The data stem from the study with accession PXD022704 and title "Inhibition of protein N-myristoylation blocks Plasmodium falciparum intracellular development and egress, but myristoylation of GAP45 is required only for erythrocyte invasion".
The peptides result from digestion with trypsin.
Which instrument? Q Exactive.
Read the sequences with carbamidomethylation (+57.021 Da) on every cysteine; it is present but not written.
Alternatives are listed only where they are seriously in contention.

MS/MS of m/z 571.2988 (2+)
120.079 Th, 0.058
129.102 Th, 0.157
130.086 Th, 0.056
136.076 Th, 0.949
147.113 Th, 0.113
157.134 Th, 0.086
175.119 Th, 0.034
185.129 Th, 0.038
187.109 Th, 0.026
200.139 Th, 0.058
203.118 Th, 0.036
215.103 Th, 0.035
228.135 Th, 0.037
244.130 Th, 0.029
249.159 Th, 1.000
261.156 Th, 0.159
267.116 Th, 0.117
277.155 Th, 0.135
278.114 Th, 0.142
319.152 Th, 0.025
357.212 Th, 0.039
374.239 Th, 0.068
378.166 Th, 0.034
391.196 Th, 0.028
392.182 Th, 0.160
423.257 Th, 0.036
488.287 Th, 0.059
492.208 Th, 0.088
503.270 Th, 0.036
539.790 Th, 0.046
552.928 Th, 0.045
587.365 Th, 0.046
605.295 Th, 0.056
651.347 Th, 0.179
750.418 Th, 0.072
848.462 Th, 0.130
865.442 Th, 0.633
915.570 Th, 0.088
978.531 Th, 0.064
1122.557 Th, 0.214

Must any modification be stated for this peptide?
No modifications to list.

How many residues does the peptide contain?
Residues: 9.

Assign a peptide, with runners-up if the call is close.
YLDVYNINK
Est. probability: 99%

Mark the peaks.
y1-H2O 129.102 | y1-NH3 130.086 | imm Y 136.076 | y1 147.113 | int DV-CO 187.109 | int NI-CO 200.139 | int DV 215.103 | int NI 228.135 | y2-NH3 244.130 | a2 249.159 | y2 261.156 | b2 277.155 | int YN 278.114 | y3-NH3 357.212 | y3 374.239 | int DVY 378.166 | int YNI 391.196 | b3 392.182 | y4 488.287 | int DVYN 492.208 | y5 651.347 | y6 750.418 | y7 865.442 | y8 978.531

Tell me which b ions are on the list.
b2 and b3.